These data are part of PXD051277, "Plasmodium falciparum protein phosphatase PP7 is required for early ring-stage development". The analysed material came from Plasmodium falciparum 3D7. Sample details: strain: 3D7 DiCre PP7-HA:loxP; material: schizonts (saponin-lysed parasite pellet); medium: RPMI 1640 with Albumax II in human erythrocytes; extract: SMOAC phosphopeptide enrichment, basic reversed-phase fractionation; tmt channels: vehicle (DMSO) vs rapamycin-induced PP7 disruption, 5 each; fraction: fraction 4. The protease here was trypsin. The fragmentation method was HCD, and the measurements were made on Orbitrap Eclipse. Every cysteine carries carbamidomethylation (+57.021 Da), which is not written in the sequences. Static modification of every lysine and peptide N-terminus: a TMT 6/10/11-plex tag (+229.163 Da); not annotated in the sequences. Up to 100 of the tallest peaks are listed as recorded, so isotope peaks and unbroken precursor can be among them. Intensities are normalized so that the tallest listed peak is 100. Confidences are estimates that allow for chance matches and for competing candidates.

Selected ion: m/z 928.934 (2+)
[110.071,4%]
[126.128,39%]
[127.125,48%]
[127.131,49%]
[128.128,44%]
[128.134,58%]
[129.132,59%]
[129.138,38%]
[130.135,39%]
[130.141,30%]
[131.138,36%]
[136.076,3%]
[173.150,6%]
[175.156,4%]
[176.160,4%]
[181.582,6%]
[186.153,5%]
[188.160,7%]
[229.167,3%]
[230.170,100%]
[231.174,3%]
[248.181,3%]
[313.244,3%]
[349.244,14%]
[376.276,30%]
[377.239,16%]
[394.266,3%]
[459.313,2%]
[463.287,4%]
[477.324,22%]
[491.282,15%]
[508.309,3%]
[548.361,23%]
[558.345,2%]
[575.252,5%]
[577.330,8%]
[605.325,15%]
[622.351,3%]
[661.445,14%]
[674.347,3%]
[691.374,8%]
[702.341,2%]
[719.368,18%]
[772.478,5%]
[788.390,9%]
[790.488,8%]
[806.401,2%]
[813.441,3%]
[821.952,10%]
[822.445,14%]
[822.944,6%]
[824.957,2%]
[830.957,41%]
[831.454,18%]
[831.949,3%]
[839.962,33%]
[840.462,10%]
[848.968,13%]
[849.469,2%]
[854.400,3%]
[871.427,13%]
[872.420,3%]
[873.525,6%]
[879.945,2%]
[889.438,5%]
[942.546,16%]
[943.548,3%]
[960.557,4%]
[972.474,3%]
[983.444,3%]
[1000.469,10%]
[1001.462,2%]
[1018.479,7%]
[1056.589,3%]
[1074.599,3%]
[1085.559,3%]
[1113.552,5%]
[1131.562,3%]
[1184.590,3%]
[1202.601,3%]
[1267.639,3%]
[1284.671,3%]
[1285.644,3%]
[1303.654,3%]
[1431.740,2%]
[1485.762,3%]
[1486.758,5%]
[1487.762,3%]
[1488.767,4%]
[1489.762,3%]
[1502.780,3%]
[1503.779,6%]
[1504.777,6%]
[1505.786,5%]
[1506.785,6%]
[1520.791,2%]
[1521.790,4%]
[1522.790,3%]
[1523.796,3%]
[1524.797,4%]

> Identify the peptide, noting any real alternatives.
FNNNS[Phospho]T[Phospho]ELATK [probable]; else FNNNS[Phospho]TELAT[Phospho]K [outside chance]

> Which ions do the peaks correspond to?
376.276  y1
477.324  y2
548.361  y3
661.445  y4
790.488  y5
377.239  b1
491.282  b2
605.325  b3
719.368  b4
459.313  y2-H2O
772.478  y5-H2O
873.525  y6-H3PO4
702.341  b4-NH3
788.390  b5-H3PO4
349.244  a1
463.287  a2
577.330  a3
691.374  a4
879.945  precursor-H3PO4++
230.170  cleaved tag
126.128  tag reporter
127.125  tag reporter
127.131  tag reporter
128.128  tag reporter
128.134  tag reporter
129.132  tag reporter
129.138  tag reporter
130.135  tag reporter
130.141  tag reporter
131.138  tag reporter
231.174  cleaved tag M+1

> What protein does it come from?
Niemann-Pick type C1-related protein (NCR1, Q8I266), residues 1010 to 1020.

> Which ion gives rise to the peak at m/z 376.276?
m/z 376.276 is identified as y1, representing the last residue (K), charge 1+.

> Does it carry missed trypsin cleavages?
Zero.